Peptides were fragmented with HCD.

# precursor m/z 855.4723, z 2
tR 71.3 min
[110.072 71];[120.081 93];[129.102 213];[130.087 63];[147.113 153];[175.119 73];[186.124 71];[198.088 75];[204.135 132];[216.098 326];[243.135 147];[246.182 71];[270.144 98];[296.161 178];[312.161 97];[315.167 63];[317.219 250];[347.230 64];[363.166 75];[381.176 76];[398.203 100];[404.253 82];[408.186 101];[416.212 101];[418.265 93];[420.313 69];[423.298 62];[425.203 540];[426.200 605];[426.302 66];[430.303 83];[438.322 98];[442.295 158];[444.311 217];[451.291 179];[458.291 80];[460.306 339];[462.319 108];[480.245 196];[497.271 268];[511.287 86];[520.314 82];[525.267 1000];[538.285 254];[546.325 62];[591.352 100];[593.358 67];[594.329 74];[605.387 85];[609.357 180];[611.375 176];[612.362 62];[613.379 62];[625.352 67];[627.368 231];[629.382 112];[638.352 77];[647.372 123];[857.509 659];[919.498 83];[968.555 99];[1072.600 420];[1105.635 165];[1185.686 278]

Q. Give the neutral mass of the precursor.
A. The expression (m/z − 1.00728) × 2 evaluates to 1708.930 Da.

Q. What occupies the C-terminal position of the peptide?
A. Lysine, K.

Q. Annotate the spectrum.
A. 525.267: b5; 857.509: y8; 426.200: b4; 1072.600: y10; 1185.686: y11; 497.271: a5; 129.102: y1-H2O; 147.113: y1; 647.372: y6; 408.186: b4-H2O; 398.203: a4; 418.265: y4; 511.287: int. PLTQA; 638.352: b6; 246.182: y2; 347.230: y3; 315.167: int. VTN; 130.087: y1-NH3; 546.325: y5

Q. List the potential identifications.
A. [Gln->pyro-Glu]-QVTNVLSQPLTQATVK
Match confidence: 99%
Not ruled out: none in contention

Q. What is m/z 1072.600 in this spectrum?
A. The m/z 1072.600 peak is y10, meaning the last 10 residues (SQPLTQATVK), charge 1+.